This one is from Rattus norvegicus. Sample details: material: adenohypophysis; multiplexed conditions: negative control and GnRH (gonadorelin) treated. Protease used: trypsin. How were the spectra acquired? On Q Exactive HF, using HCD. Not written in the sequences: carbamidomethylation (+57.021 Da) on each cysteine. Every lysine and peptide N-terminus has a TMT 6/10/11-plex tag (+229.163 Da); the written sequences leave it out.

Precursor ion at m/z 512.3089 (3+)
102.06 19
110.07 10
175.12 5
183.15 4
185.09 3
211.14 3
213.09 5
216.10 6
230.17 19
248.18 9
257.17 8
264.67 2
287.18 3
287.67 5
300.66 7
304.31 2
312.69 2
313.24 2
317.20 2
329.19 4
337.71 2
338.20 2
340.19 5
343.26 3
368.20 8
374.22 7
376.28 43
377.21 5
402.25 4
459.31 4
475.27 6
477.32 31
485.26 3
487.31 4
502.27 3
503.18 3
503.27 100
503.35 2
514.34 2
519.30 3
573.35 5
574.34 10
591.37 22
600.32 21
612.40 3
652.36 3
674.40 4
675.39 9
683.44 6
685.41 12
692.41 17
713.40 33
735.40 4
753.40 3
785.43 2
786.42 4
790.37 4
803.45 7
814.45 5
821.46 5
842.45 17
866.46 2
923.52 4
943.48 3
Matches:
1. HDGITVAVHK 0.99
Elemental formula: C63[13C]8H117N17[15N]2O18; Mass error: +1.0 ppm; Explained intensity: 21%; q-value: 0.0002; Neutral mass: 1533.905 Da; Residues the ladder does not order: H1-I4
Peak assignments:
y1: 376.28
y2^2: 257.17
y3: 612.40
y4: 683.44
b4: 652.36
b5: 753.40
b5^2: 377.21
b7: 923.52
b5-H2O: 735.40
b5-H2O^2: 368.20
imm H: 110.07
cleaved tag: 230.17
Probably co-isolated: SGEPLETNTK (3+), giving b2 374.22, y2 477.32, b3 503.27, y3 591.37, b4 600.32, y4 692.41, b5 713.40, y5 821.46, b6 842.45